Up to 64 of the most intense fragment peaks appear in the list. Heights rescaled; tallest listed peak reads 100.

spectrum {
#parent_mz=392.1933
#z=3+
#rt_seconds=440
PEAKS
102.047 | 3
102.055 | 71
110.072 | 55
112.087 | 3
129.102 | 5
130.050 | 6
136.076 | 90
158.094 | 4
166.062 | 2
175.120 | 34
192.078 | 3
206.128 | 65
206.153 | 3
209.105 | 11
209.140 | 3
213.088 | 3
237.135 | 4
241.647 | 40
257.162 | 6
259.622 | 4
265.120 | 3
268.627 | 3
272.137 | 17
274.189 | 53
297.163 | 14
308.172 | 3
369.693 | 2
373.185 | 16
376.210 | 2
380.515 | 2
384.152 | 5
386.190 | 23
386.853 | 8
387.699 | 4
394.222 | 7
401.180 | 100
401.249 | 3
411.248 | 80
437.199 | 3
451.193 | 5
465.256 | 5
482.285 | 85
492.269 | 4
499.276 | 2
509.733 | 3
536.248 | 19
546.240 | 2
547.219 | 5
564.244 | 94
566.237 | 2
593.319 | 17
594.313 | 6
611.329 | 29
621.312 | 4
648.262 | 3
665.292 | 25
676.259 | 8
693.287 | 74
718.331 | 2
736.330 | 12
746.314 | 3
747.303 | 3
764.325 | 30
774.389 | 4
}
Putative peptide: RDEYEAHVR
Confidence in the match: 99%
PTMs: none; Explained intensity: 93%; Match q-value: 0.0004; Protein: NADH-quinone oxidoreductase subunit F (SAMN02745219_02957, A0A1M6KRM0); Residues whose order the peaks leave open: none
Annotation: 401.180 = b3, 564.244 = b4, 136.076 = Imm-Y, 482.285 = y4, 411.248 = y3, 693.287 = b5, 102.055 = Imm-E, 206.128 = y3^2, 110.072 = Imm-H, 274.189 = y2, 241.647 = y4^2, 175.120 = y1, 764.325 = b6, 611.329 = y5, 665.292 = a5, 386.190 = p-H2O^3, 536.248 = a4, 593.319 = y5-H2O, 272.137 = b2, 373.185 = a3, 297.163 = y5-H2O^2, 736.330 = a6, 209.105 = int. AH, 676.259 = b5-NH3, 394.222 = y3-NH3, 257.162 = y2-NH3, 451.193 = b7^2, 465.256 = y4-NH3, 547.219 = b4-NH3, 384.152 = b3-NH3, 158.094 = y1-NH3, 774.389 = y6, 237.135 = int. HV, 387.699 = y6^2, 308.172 = int. AHV, 747.303 = b6-NH3, 509.733 = y8^2, 209.140 = int. HV-CO, 746.314 = b6-H2O, 112.087 = Imm-R-NH3

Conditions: The sample is from Desulfofundulus sp. TPOSR. Proteins were subjected to digestion with trypsin. Data were collected with HCD fragmentation on Orbitrap Exploris 480.